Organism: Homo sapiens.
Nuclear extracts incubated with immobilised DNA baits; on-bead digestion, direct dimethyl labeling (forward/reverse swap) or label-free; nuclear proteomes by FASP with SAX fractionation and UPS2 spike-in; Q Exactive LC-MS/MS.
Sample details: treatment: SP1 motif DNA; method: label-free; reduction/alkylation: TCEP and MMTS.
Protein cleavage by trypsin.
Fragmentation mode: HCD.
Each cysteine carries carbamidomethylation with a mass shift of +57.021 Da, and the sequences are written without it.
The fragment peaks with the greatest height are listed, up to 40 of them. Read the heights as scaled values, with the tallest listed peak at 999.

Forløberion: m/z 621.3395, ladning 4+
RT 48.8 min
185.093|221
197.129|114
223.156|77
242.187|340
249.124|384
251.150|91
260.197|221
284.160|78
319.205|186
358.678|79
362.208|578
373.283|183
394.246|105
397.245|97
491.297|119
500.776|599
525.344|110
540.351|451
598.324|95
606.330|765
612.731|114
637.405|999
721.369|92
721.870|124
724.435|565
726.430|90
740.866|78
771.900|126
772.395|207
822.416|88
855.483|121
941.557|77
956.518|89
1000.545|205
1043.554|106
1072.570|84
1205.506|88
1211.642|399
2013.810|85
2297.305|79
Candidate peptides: {"LKSPVLSNTTTEPASTMSPPPAKK": "very strong, 99%"}
Modifications: none
Molecular formula: C108H184N28O36S
Precursor mass error: +5.6 ppm
Explained intensity: 63%
Observed mass: 2481.329 Da
Order not fixed by the main ion series: L1-K2, S3-V5, L6-N8, T11-E12, P13-A14, P20-K24
Peaks accounted for:
mz,ion
185.093,internal SP
197.129,internal PV
242.187,b2
284.160,internal SPV
319.205,y6++
394.246,internal PPAK
397.245,internal SPVL
491.297,internal PPPAK
525.344,b5
540.351,y5
606.330,y12++
637.405,y6
721.369,y14++
721.870,y14++ isotope
724.435,y7
771.900,y15++
772.395,y15++ isotope
822.416,y16++
855.483,y8
956.518,y9
1043.554,y10
1211.642,y12